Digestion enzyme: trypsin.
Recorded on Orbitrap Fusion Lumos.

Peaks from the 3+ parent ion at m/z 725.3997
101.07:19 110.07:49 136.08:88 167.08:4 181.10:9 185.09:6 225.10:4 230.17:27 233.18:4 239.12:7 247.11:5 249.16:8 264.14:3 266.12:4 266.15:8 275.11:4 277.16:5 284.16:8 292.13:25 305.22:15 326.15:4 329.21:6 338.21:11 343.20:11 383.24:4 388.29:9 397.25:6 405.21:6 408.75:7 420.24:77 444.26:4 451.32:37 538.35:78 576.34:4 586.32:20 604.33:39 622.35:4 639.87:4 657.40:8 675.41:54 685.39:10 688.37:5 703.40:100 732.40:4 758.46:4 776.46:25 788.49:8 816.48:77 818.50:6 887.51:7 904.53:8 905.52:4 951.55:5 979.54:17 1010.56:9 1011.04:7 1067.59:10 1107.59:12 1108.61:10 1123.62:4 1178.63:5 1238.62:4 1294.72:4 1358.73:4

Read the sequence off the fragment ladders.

For precursor m/z 725.3997 and charge 3+: neutral mass 2173.177 Da.

y series, read from the C-terminus, starting from water plus a proton (19.018):
y1 451.32: +432.30 = K(+304.21)
y2 538.35: +87.03 = S
y3 675.41: +137.06 = H
y4 776.46: +101.05 = T
y5 904.53: +128.07 = Q
y6 1067.59: +163.06 = Y
From the end of the y ladder to the whole peptide (MH+): 1106.59 = an unresolved gap

b ladder, starting at 1.007 for a proton, read from the N-terminus:
b1 420.24: +419.23 = D with the terminal +304.21
b3 604.33: +184.09 = a gap that fits P + S (order open)
b4 703.40: +99.07 = V
b5 816.48: +113.08 = L/I
b6 979.54: +163.06 = Y

b 979.54 plus y 1067.59 differs from the neutral mass plus two protons by 128.06 = Q

Putting the steps together: (+304.21)-D<gap 184.09>VLYQYQTHSK(+304.21). This is not a full sequence. Any L could be I.

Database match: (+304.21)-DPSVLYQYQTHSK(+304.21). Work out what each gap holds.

184.09 = PS (calculated 184.085)
Peptide mass: 2173.166 Da (calculated).

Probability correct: 99%
Annotated peaks:
b4	703.40
Imm-Y	136.08
y2	538.35
b1	420.24
b5	816.48
y3	675.41
Imm-H	110.07
b3	604.33
y1	451.32
y4	776.46
int(YQ)	292.13
b3-H2O	586.32
Imm-Q	101.07
b6	979.54
intact tag	305.22
y3++	338.21
y6	1067.59
b4-H2O	685.39
int(PSV-H2O)	266.15
int(PSV)	284.16
int(LY-CO)	249.16
a5	788.49
y5	904.53
y3-H2O	657.40
int(TH)	239.12
y3-H2O++	329.21
int(PS)	185.09
int(LYQ)	405.21
int(PSVL)	397.25
int(PSVLYQ)	688.37
int(LY)	277.16
a6	951.55
int(HS)	225.10
y4-H2O	758.46
a3	576.34
int(PS-H2O)	167.08
int(YQ-CO)	264.14